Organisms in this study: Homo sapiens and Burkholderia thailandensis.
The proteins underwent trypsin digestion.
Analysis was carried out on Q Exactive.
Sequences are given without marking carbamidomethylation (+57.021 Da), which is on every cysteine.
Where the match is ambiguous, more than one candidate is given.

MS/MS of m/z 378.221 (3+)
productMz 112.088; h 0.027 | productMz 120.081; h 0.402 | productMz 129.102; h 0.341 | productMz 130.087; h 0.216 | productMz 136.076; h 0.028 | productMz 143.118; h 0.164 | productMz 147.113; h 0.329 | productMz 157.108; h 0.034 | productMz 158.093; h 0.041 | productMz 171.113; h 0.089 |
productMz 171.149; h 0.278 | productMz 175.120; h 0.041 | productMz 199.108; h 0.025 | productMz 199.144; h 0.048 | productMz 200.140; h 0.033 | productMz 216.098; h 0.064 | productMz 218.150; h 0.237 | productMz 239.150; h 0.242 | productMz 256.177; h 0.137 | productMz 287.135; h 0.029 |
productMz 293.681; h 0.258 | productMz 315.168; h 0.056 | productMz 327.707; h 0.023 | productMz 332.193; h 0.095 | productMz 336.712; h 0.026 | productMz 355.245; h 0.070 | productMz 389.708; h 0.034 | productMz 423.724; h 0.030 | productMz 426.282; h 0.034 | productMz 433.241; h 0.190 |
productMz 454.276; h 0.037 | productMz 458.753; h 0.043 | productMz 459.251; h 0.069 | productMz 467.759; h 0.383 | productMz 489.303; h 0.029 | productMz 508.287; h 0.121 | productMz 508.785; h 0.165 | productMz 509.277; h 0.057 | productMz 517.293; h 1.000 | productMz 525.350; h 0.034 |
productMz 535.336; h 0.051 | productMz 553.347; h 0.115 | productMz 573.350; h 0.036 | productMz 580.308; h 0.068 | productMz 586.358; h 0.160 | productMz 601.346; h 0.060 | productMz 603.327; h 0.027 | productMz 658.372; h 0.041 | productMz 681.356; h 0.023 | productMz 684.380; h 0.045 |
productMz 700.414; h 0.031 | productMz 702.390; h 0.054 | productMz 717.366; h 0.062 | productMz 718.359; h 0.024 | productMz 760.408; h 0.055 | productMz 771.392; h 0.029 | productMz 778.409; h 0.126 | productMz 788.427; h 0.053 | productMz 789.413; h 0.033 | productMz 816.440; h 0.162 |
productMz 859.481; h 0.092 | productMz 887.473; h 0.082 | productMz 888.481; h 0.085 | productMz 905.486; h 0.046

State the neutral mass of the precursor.
The calculation (m/z − 1.00728) × 3 returns 1131.641 Da.

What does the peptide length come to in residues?
The peptide is 10 residues long.

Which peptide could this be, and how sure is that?
VVRPTFTNAK
Conf.: firm

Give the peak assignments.
- y9++, 517.293
- immonium F, 120.081
- y8++, 467.759
- y1-H2O, 129.102
- y1, 147.113
- a2, 171.149
- y2, 218.150
- y1-NH3, 130.087
- y4, 433.241
- y9-NH3++, 508.785
- int. VR, 256.177
- y7, 778.409
- y9-H2O++, 508.287
- b5, 553.347
- y3, 332.193
- int. PT-CO, 171.113
- b3, 355.245
- y5, 580.308
- int. TN, 216.098
- y3-NH3, 315.168
- b5-H2O, 535.336
- b2, 199.144
- y8-H2O++, 458.753
- int. VRPT, 454.276
- y7++, 389.708
- a5, 525.350
- y2-H2O, 200.140
- b6, 700.414
- int. TNA, 287.135
- immonium R-NH3, 112.088
- int. PT, 199.108
- y6, 681.356

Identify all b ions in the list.
b2, b3, b5 and b6.